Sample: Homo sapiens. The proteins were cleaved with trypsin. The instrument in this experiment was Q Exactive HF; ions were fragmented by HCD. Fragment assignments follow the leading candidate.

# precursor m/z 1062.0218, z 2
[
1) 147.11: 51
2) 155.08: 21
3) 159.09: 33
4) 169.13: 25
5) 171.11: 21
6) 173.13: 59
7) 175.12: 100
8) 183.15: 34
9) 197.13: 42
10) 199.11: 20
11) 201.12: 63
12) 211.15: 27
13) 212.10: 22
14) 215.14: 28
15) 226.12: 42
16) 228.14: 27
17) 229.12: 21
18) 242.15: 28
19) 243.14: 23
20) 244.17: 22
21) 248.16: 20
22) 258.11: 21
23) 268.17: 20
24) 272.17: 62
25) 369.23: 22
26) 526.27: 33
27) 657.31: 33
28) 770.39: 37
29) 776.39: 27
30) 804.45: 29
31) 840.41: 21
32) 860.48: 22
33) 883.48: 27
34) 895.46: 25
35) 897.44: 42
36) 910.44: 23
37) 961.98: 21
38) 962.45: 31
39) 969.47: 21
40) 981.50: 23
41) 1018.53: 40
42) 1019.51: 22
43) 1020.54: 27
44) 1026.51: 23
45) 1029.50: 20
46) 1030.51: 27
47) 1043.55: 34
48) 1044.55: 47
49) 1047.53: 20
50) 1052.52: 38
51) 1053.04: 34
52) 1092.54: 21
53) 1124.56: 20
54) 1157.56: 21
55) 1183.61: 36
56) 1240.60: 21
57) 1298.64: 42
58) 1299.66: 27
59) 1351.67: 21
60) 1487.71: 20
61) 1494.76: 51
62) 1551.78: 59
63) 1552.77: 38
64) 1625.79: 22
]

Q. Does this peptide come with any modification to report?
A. Nope.

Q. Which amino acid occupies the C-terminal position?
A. Lysine (K)

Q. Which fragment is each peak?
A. 147.11 = y1; 248.16 = y2; 526.27 = y4; 657.31 = y5; 770.39 = y6; 883.48 = y7; 1020.54 = y8; 1183.61 = y9; 1298.64 = y10; 1494.76 = y12; 1551.78 = y13; 776.39 = y13(2+); 840.41 = y15(2+); 897.44 = y17(2+); 961.98 = y18(2+); 201.12 = b2; 173.13 = a2; 226.12 = int. AGP

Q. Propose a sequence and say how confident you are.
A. {"SLEGGGAGPVDYHLLMMFTK": "confident"}

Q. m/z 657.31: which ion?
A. At m/z 657.31: y5, corresponding to the last 5 residues (MMFTK), charge 1+.

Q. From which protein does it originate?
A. Xyloside xylosyltransferase 1 (XXYLT1, Q8NBI6), residues 88 to 107.

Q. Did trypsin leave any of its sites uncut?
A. None.

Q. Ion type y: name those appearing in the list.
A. y1, y2, y4, y5, y6, y7, y8, y9, y10, y12, y13, y15, y17 and y18.